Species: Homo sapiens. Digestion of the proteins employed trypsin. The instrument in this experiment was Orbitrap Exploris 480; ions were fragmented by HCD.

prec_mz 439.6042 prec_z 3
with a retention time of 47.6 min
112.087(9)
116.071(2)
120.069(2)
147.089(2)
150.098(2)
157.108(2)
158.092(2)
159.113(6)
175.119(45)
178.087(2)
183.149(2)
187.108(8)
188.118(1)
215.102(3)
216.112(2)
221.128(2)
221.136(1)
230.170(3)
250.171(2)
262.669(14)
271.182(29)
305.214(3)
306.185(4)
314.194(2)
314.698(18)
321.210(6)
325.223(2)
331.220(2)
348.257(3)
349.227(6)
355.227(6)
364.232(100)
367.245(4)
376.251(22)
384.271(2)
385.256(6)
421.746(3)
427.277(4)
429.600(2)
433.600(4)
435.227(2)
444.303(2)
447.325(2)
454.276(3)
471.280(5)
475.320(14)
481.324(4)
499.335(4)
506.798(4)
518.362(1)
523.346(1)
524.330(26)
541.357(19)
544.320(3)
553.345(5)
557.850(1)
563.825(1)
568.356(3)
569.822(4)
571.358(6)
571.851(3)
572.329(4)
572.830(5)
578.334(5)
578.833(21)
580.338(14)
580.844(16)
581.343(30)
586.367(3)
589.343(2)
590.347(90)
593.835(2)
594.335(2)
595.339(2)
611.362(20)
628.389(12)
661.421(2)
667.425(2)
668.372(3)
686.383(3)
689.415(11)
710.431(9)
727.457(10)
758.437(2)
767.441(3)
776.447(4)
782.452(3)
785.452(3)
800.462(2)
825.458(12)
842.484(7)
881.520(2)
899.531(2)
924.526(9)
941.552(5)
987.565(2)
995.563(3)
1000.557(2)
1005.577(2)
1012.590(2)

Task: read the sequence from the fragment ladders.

The precursor is at m/z 439.6042, its charge is 3+, and its neutral mass is 1315.791 Da.

y series, read from the C-terminus, starting from water plus a proton (19.018):
y1 175.119: +156.101 = R
y2 331.220: +156.101 = R
y3 444.303: +113.083 = L/I
y4 541.357: +97.054 = P
y5 628.389: +87.032 = S
y6 727.457: +99.068 = V
y7 842.484: +115.027 = D
y8 941.552: +99.068 = V
Last y ion to MH+: 375.25 = A with the terminal +304.21

b series read N-terminus first; origin at a proton (1.007):
b1 376.251: +375.244 = A with the terminal +304.21
b2 475.320: +99.069 = V
b3 590.347: +115.027 = D
b4 689.415: +99.068 = V
b5 776.447: +87.032 = S

Matched peptide: (+304.21)-AVDVSPLRR. Calculated mass: 1315.790 Da. These steps cannot tell L from I.

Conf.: very strong
Assigned peaks: 112.087 (imm(R-NH3)), 157.108 (y1-H2O), 158.092 (y1-NH3), 159.113 (int(VS-CO)), 175.119 (y1), 187.108 (int(VS)), 215.102 (int(VD)), 262.669 (y4-NH3++), 271.182 (y4++), 305.214 (tag ion), 306.185 (y5-NH3++), 314.194 (y2-NH3), 314.698 (y5++), 331.220 (y2), 348.257 (a1), 355.227 (y6-H2O++), 364.232 (y6++), 367.245 (int(PLR)), 376.251 (b1), 421.746 (y7++), 427.277 (y3-NH3), 433.600 (precursor-H2O+++), 444.303 (y3), 447.325 (a2), 454.276 (int(SPLR)), 471.280 (y8++), 475.320 (b2), 523.346 (y4-H2O), 524.330 (y4-NH3), 541.357 (y4), 571.851 (b8++), 590.347 (b3), 611.362 (y5-NH3), 628.389 (y5), 661.421 (a4), 689.415 (b4), 710.431 (y6-NH3), 727.457 (y6), 758.437 (b5-H2O), 776.447 (b5), 825.458 (y7-NH3), 842.484 (y7), 924.526 (y8-NH3), 941.552 (y8)